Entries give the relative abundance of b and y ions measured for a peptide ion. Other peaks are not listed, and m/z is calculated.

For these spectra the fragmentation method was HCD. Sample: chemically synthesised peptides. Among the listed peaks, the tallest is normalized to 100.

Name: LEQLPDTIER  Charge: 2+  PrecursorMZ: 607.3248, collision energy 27
(175.12,2%) (y1)
(243.13,16%) (b2)
(304.16,2%) (y2)
(365.69,11%) (y6 2+)
(371.19,46%) (b3)
(484.28,10%) (b4)
(486.26,5%) (y8 2+)
(518.29,5%) (y4)
(550.78,1%) (y9 2+)
(633.32,3%) (y5)
(730.37,100%) (y6)
(843.46,19%) (y7)
(971.52,19%) (y8)
(1100.56,2%) (y9)

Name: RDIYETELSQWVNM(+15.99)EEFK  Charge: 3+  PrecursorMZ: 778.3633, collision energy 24
(147.11,15%) (y1)
(272.14,1%) (b2)
(294.18,21%) (y2)
(385.22,4%) (b3)
(389.69,2%) (b6 2+)
(407.18,5%) (y6 2+)
(423.22,9%) (y3)
(454.21,18%) (b7 2+)
(456.71,7%) (y7 2+)
(510.75,25%) (b8 2+)
(548.28,7%) (b4)
(549.75,25%) (y8 2+)
(552.27,12%) (y4)
(554.27,30%) (b9 2+)
(613.78,9%) (y9 2+)
(618.30,9%) (b10 2+)
(657.30,8%) (y10 2+)
(677.33,21%) (b5)
(699.30,13%) (y5)
(711.34,39%) (b11 2+)
(713.84,3%) (y11 2+)
(760.87,7%) (b12 2+)
(813.34,100%) (y6)
(817.89,2%) (b13 2+)
(891.41,8%) (b14 2+)
(907.42,91%) (b7)
(912.41,89%) (y7)
(955.93,2%) (b15 2+)
(1020.50,54%) (b8)
(1093.99,2%) (b17 2+)
(1098.49,65%) (y8)
(1107.53,24%) (b9)
(1226.55,15%) (y9)
(1235.59,70%) (b10)
(1313.58,17%) (y10)
(1421.67,9%) (b11)
(1426.67,3%) (y11)
(1520.74,4%) (b12)

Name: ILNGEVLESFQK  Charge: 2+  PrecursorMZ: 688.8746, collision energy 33
(147.11,14%) (y1)
(227.18,61%) (b2)
(275.17,17%) (y2)
(341.22,11%) (b3)
(398.24,4%) (b4)
(422.24,19%) (y3)
(509.27,61%) (y4)
(527.28,4%) (b5)
(626.35,3%) (b6)
(632.33,1%) (y11 2+)
(638.31,44%) (y5)
(751.40,68%) (y6)
(850.47,55%) (y7)
(979.51,14%) (y8)
(1036.53,52%) (y9)
(1150.57,100%) (y10)
(1263.66,17%) (y11)